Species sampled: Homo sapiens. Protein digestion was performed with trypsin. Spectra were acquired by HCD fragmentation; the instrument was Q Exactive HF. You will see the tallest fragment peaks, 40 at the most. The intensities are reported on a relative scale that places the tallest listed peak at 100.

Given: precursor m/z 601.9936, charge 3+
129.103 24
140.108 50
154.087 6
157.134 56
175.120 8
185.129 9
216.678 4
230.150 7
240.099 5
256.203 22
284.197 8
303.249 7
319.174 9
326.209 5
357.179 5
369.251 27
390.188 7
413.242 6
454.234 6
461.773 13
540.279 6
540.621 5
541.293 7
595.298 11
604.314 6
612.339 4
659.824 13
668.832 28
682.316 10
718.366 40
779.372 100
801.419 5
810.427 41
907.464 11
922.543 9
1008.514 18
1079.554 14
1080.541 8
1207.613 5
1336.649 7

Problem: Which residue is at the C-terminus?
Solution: R (arginine).

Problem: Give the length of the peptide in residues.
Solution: 16 residues.

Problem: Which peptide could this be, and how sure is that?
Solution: AIK(prop)VEQATKPSFESGR (90%)

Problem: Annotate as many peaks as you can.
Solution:
a2	157.134
y1	175.120
b2	185.129
internal-TK	230.150
internal-K(prop)V-CO	256.203
internal-K(prop)V	284.197
y3	319.174
internal-VEQ	357.179
b3	369.251
y7^2	390.188
internal-K(prop)VE	413.242
y8^2	454.234
y10^2	540.279
y14^3	540.621
y11-H2O^2	595.298
y11^2	604.314
y12-H2O^2	659.824
y12^2	668.832
y6	682.316
y13^2	718.366
y7	779.372
y14-H2O^2	801.419
y14^2	810.427
y8	907.464
y9	1008.514
y10	1079.554
y11	1207.613
y12	1336.649